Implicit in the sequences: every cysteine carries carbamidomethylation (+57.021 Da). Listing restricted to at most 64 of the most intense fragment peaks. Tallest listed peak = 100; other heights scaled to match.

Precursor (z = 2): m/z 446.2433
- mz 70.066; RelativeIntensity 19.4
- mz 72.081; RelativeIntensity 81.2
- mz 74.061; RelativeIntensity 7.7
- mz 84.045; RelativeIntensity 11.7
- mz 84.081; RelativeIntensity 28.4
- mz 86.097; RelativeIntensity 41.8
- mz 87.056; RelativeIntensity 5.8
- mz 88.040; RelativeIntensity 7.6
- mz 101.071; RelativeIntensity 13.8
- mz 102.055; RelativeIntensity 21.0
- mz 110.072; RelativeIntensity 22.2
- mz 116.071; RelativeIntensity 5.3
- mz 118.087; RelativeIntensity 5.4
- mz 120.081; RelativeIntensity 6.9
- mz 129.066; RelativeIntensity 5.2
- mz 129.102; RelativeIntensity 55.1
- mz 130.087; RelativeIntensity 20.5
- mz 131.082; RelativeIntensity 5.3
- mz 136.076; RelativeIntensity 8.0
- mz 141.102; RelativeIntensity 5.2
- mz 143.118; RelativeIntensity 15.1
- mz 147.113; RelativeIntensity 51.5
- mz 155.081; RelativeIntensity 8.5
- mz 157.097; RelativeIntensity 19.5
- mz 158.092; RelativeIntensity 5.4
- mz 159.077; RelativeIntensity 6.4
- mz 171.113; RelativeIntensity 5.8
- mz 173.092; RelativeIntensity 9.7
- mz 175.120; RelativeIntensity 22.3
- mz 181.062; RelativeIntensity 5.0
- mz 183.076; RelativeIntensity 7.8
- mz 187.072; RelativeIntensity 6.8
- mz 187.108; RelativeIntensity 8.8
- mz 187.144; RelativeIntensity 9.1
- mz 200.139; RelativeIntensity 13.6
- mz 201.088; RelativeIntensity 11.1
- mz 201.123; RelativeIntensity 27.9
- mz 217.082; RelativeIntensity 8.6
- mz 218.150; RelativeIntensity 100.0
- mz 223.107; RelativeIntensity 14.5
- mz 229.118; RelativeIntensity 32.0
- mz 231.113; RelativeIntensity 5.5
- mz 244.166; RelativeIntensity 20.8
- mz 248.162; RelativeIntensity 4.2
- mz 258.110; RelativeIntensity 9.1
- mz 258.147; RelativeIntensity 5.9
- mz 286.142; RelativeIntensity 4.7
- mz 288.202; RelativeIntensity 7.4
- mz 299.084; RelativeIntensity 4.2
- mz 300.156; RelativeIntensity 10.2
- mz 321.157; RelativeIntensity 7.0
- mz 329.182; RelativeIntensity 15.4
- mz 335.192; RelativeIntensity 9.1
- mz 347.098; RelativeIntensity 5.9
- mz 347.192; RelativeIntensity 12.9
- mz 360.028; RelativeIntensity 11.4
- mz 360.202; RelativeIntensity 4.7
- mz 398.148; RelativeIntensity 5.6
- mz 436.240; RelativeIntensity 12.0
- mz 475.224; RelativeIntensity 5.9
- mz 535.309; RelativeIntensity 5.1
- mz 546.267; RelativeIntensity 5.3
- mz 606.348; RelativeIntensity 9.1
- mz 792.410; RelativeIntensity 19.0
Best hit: VGEAVTSTK
Assignment confidence: high
Next best: none
Mods: none
Molecular formula: C37H66N10O15
Calculated mass: 890.4709 Da
Cleavages seen: 8 of 8
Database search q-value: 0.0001
Protein's organism: Caenorhabditis elegans
Neutral mass: 890.472 Da
Stretches of unproven order: none
Assignments: Imm-V = 72.081; Imm-T = 74.061; Imm-E-H2O = 84.045; Imm-K-NH3 = 84.081; Imm-E = 102.055; a2 = 129.102; y1-NH3 = 130.087; y1 = 147.113; b2 = 157.097; y2 = 248.162; internal GEA = 258.110; a3 = 258.147; b3 = 286.142; internal EAV = 300.156; y3 = 335.192; y4 = 436.240; y5 = 535.309; y6 = 606.348; y8 = 792.410

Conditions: Species listed for the study: Caenorhabditis elegans and Homo sapiens. Proteins were subjected to digestion with trypsin. Note that the data were acquired on Q Exactive HF with HCD fragmentation.